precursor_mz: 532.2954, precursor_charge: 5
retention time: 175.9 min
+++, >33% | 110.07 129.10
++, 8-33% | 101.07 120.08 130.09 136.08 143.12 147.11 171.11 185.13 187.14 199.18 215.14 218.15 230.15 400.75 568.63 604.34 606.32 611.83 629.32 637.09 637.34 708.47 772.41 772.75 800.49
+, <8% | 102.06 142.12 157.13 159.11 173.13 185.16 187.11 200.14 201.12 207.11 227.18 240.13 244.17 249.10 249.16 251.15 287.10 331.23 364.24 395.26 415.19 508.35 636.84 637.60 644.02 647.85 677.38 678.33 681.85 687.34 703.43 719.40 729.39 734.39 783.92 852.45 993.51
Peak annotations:
- 147.11: y1
- 218.15: y2
- 331.23: y3
- 703.43: y7
- 800.49: y8
- 400.75: y8 2+
- 719.40: y13 2+
- 783.92: y14 2+
- 852.45: y15 2+
- 568.63: y15 3+
- 606.32: y16 3+
- 644.02: y17 3+
- 772.41: y21 3+
- 215.14: b2
- 629.32: b6
- 129.10: y1-H2O
- 130.09: y1-NH3
- 200.14: y2-H2O
- 201.12: y2-NH3
- 187.14: a2
- 157.13: internal IA-CO
- 185.13: internal IA
- 199.18: internal LL-CO
- 227.18: internal LL
- 230.15: internal TK
- 251.15: internal LH
- 287.10: internal DGN
- 364.24: internal LLH
- 415.19: internal KDGN
- 101.07: imm(Q)
- 102.06: imm(E)
- 110.07: imm(H)
- 772.75: y21 3+ isotope
Best hit: LTKDGNVLLHEMQIQHPTASLIAK (confident)
Chemical formula: C117H197N33O35S
Theoretical neutral mass: 2656.4371 Da
Precursor error: +1.3 ppm
Bonds covered: 13 of 23
Protein match: T-complex protein 1 subunit zeta (CCT6A, P40227)
Position in protein: 56-79

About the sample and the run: The specimen is from Homo sapiens. Recorded for this sample: material: formalin-fixed paraffin-embedded tumor tissue; clinical group: diffuse large B-cell lymphoma; mixed: patient tumor and super-SILAC cell line standard; extract: tryptic peptides, strong anion exchange fractionation. Enzyme: trypsin. Fragment ions were generated by HCD.